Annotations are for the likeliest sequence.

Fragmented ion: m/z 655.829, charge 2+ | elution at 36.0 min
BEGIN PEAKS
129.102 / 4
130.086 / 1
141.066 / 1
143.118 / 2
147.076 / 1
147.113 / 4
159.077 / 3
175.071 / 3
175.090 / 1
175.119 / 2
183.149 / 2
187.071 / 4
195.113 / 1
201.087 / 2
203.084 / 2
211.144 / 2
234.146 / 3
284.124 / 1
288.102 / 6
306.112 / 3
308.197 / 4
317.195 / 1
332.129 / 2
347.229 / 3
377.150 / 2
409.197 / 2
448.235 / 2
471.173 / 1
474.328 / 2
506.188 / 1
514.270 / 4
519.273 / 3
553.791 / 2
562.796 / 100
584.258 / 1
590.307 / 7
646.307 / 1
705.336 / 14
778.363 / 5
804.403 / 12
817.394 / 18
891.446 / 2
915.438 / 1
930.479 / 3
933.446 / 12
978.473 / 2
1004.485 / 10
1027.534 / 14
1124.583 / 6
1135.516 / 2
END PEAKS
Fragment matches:
m/z 562.80: y10(2+)
m/z 817.39: y7
m/z 1027.53: y9
m/z 1124.58: y10
m/z 308.20: internal PPL
m/z 187.07: b2
m/z 514.27: y9(2+)
m/z 147.11: y1
m/z 129.10: y1-18
m/z 159.08: a2
m/z 347.23: y3
m/z 930.48: y8
m/z 234.15: y2
m/z 183.15: internal PL-28
m/z 409.20: y7(2+)
m/z 211.14: internal PL
m/z 553.79: y10-18(2+)
m/z 130.09: y1-17
m/z 284.12: b3
m/z 471.17: internal PEED
m/z 195.11: internal PP
m/z 584.26: internal PEEDL
Best hit: GEPPLPEEDLSK
Probability: 99%
Other candidates: n/a
PTMs: none; Formula: C57H91N13O22; Theoretical neutral mass: 1309.6402 Da; Matched intensity: 63%; Backbone bonds with an ion: 7 of 11; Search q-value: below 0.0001; Protein match: Eukaryotic translation initiation factor 3 subunit H (Eif3h, Q91WK2); Protein positions: 292-303; Precursor neutral mass: 1309.643 Da

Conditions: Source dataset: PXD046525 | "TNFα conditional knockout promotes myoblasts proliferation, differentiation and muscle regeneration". The sample was prepared from Mus musculus. Sample details: material: primary myoblasts; genotype: floxed control (Tnf flox); time: 2 days differentiation; extract: nuclear protein fraction. Peptides were produced with trypsin as the protease. These are HCD spectra acquired on Orbitrap Exploris 480.